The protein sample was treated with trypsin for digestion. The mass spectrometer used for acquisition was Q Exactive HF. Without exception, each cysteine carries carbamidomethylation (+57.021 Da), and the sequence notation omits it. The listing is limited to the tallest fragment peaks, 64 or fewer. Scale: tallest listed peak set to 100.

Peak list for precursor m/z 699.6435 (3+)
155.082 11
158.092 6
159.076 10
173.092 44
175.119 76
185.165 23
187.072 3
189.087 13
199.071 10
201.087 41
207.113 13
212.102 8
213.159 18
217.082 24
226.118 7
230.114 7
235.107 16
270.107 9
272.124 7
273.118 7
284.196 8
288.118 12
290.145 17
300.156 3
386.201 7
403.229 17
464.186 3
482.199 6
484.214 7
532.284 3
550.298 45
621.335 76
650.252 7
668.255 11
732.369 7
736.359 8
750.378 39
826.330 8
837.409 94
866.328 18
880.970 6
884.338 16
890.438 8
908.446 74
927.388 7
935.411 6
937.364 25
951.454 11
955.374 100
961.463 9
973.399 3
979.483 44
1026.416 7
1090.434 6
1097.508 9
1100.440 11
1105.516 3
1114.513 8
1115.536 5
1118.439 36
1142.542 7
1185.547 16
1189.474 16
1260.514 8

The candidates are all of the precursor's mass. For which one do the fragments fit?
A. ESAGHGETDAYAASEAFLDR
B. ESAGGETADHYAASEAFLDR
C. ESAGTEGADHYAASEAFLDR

A, that is, ESAGHGETDAYAASEAFLDR. Matched b and y ions: 18 for A, 16 for B and 16 for C.

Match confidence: near certain
Assigned peaks: 175.119 is y1; 290.145 is y2; 403.229 is y3; 550.298 is y4; 621.335 is y5; 750.378 is y6; 837.409 is y7; 908.446 is y8; 979.483 is y9; 1142.542 is y10; 217.082 is b2; 288.118 is b3; 482.199 is b5; 884.338 is b9; 955.374 is b10; 1118.439 is b11; 1189.474 is b12; 1260.514 is b13; 158.092 is y1-NH3; 273.118 is y2-NH3; 386.201 is y3-NH3; 532.284 is y4-H2O; 732.369 is y6-H2O; 890.438 is y8-H2O; 199.071 is b2-H2O; 270.107 is b3-H2O; 464.186 is b5-H2O; 650.252 is b7-H2O; 866.328 is b9-H2O; 937.364 is b10-H2O; 189.087 is a2; 159.076 is internal SA; 173.092 is internal EA-CO; 187.072 is internal GE; 201.087 is internal EA; 207.113 is internal AY-CO; 212.102 is internal AAS-H2O; 230.114 is internal AAS; 235.107 is internal AY